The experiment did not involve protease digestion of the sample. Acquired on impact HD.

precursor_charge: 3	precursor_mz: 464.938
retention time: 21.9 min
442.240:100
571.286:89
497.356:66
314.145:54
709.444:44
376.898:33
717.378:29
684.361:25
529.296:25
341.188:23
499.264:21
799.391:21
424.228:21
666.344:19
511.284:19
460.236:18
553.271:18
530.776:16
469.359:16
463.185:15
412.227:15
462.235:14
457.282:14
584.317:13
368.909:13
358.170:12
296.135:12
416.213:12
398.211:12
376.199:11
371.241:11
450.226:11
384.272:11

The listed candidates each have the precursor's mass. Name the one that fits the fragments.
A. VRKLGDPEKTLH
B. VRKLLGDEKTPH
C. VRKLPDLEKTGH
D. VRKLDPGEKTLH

C, sequence VRKLPDLEKTGH.

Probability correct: 99%
Fragment matches: 296.14 [y3-H2O], 314.15 [y3], 384.27 [b3], 416.21 [int EKTG], 424.23 [y4-H2O], 442.24 [y4], 469.36 [a4], 497.36 [b4], 553.27 [y5-H2O], 571.29 [y5], 666.34 [y6-H2O], 684.36 [y6], 709.44 [b6], 799.39 [y7]